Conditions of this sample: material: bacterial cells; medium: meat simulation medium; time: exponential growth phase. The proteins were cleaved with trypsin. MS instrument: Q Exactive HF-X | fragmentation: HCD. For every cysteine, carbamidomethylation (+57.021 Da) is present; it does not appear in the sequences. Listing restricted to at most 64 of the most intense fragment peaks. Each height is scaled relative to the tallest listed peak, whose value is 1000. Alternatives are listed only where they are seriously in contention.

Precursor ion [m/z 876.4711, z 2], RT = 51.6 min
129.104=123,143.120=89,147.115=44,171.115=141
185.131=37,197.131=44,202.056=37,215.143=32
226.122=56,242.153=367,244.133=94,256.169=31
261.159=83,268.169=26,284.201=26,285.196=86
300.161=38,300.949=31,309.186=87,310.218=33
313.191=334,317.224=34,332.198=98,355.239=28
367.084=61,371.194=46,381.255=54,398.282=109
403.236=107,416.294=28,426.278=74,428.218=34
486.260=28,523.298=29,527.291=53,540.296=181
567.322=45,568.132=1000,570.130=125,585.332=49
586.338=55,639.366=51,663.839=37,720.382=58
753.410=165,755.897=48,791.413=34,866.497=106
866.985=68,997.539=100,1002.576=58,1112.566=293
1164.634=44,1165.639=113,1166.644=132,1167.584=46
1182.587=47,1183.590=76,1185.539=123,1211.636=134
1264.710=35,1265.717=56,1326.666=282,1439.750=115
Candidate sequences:
- GLAALDVDMINVHAAGGK	99%
PTMs: none
Chemical formula: C75H126N22O24S
Calculated mass: 1750.9036 Da
Intensity explained: 55%
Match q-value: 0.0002
Neutral mass: 1750.928 Da
Order not fixed by the main ion series: G1-L2
Peaks accounted for: b3 242.153; b4 313.191; y11 1112.566; y13 1326.666; y6 540.296; y8 753.410; b2 171.115; y12 1211.636; y1-H2O 129.104; y14 1439.750; a5 398.282; y5 403.236; y9 866.497; y10 997.539; y4 332.198; y3-NH3 244.133; a2 143.120; a4 285.196; y3 261.159; b5 426.278; y14²⁺ 720.382; y7 639.366; y15²⁺ 755.897; y1 147.115; ALD internal 300.161; LA internal 185.131; y13²⁺ 663.839; y16²⁺ 791.413; LAA internal 256.169; b6-H2O 523.298
Another precursor seems to contribute: EIDKVYSGDIAAAVGLK (2+, m/z 874.99): y3 317.224; y4 416.294; b4 486.260; b5 585.332